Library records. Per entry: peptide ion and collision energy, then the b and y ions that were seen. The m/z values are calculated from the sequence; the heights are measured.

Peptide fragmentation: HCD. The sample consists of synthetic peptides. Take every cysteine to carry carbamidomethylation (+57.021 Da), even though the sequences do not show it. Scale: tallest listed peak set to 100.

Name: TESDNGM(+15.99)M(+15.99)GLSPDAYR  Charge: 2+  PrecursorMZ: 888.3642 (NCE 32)
-----
1545.631 3 [y14]
1458.599 2 [y13]
1343.572 4 [y12]
1229.529 10 [y11]
1172.507 4 [y10]
1025.472 21 [y9]
898.292 1 [b8]
878.437 52 [y8]
821.415 13 [y7]
773.319 2 [y14 2+]
751.256 2 [b7]
708.331 93 [y6]
672.290 2 [y12 2+]
621.299 100 [y5]
604.221 2 [b6]
586.757 3 [y10 2+]
547.199 3 [b5]
524.246 6 [y4]
433.157 3 [b4]
409.219 36 [y3]
338.182 14 [y2]
318.130 4 [b3]
231.098 24 [b2]
175.119 18 [y1]
-----

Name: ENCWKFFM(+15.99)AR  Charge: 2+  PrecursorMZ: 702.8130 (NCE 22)
-----
1230.507 4 [b9]
1161.533 10 [y8]
1012.435 4 [b7]
1001.503 25 [y7]
865.366 13 [b6]
815.423 42 [y6]
718.298 8 [b5]
687.328 100 [y5]
638.292 79 [y9 2+]
590.203 17 [b4]
581.270 56 [y8 2+]
540.260 33 [y4]
501.255 4 [y7 2+]
404.123 38 [b3]
393.191 13 [y3]
246.156 8 [y2]
244.093 9 [b2]
175.119 12 [y1]
-----

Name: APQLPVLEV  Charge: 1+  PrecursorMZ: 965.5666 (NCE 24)
-----
894.529 6 [y8]
848.488 51 [b8]
797.477 7 [y7]
719.445 48 [b7]
669.418 17 [y6]
606.361 29 [b6]
556.334 100 [y5]
507.293 4 [b5]
410.240 33 [b4]
360.213 3 [y3]
297.156 8 [b3]
169.097 1 [b2]
-----

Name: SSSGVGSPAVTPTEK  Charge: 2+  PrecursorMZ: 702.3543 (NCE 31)
-----
1229.637 4 [y13]
1142.605 7 [y12]
1085.584 9 [y11]
986.515 100 [y10]
929.494 21 [y9]
842.462 98 [y8]
829.405 3 [b10]
745.409 5 [y7]
730.337 2 [b9]
674.372 7 [y6]
615.322 2 [y13 2+]
575.304 36 [y5]
562.247 4 [b7]
474.256 58 [y4]
465.251 2 [y9 2+]
421.735 13 [y8 2+]
418.193 14 [b5]
377.203 3 [y3]
319.125 19 [b4]
276.155 3 [y2]
175.071 7 [b2]
147.113 4 [y1]
-----

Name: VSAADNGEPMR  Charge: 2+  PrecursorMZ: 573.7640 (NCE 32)
-----
1047.452 78 [y10]
960.420 82 [y9]
889.383 99 [y8]
818.346 100 [y7]
744.316 2 [b8]
703.319 79 [y6]
589.276 50 [y5]
532.255 11 [y4]
524.230 5 [y10 2+]
480.714 5 [y9 2+]
445.195 6 [y8 2+]
444.209 7 [b5]
403.212 86 [y3]
352.163 2 [y6 2+]
329.182 7 [b4]
306.159 3 [y2]
258.145 12 [b3]
187.108 37 [b2]
175.119 18 [y1]
-----

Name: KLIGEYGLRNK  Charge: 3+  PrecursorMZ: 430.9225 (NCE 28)
-----
1049.574 1 [y9]
936.490 46 [y8]
879.468 5 [y7]
874.503 1 [b8]
761.419 2 [b7]
750.426 21 [y6]
704.398 1 [b6]
587.362 37 [y5]
581.833 56 [y10 2+]
572.827 5 [b10 2+]
541.334 16 [b5]
525.291 100 [y9 2+]
515.806 2 [b9 2+]
468.749 71 [y8 2+]
440.238 10 [y7 2+]
417.257 11 [y3]
412.292 5 [b4]
375.716 56 [y6 2+]
355.270 7 [b3]
294.185 16 [y5 2+]
271.171 1 [b5 2+]
265.674 4 [y4 2+]
261.156 6 [y2]
242.186 11 [b2]
209.132 1 [y3 2+]
147.113 9 [y1]
-----